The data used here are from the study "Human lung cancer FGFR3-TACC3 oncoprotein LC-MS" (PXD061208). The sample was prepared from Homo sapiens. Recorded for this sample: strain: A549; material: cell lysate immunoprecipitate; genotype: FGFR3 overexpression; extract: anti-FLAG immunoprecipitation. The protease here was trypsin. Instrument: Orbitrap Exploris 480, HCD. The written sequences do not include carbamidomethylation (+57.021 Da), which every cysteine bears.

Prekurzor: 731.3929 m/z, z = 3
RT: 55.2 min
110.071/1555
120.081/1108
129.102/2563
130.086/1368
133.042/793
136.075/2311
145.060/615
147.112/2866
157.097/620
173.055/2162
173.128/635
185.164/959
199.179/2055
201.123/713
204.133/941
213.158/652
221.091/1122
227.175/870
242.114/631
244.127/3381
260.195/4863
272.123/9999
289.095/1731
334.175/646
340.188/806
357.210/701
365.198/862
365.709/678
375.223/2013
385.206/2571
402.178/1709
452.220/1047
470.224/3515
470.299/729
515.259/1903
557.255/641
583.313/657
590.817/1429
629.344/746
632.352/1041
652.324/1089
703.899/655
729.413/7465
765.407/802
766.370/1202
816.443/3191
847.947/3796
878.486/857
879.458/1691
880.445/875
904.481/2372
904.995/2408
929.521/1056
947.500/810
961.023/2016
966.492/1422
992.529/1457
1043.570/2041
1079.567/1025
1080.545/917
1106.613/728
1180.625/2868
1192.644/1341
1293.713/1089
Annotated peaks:
ion	m/z
y1	147.112
y2	260.195
y3	375.223
y6	632.352
y7	729.413
y8	816.443
y9	929.521
y10	1043.570
y11	1180.625
y11(2+)	590.817
y12	1293.713
y13(2+)	703.899
y15(2+)	847.947
y16(2+)	904.481
y17(2+)	961.023
b2	173.055
b3	272.123
b4	385.206
y1-H2O	129.102
y1-NH3	130.086
y3-H2O	357.210
y4-H2O	470.299
a2	145.060
a3	244.127
GV internal	157.097
LS-CO internal	173.128
VL-CO internal	185.164
LL-CO internal	199.179
LS internal	201.123
VL internal	213.158
LL internal	227.175
SPG internal	242.114
CQ internal	289.095
LCQ internal	402.178
HNLS internal	452.220
PGSID internal	470.224
LLCQ internal	515.259
immonium H	110.071
immonium C(cam)	133.042
Top hit: DGVLLCQLLHNLSPGSIDLK (0.99)
PTMs: only the fixed ones
Elemental formula: C96H162N26O30S
Calculated monoisotopic mass: 2191.1671 Da
Mass error: -4.7 ppm
Matched intensity: 75%
Bond coverage: 15 of 19
Protein match: Guanine nucleotide exchange factor VAV2 (VAV2, P52735)
Residues: 39-58
Protein's organism: Homo sapiens
Neutral mass: 2191.157 Da
Order not shown by the fragments: D1-G2, C6-Q7, G15-I17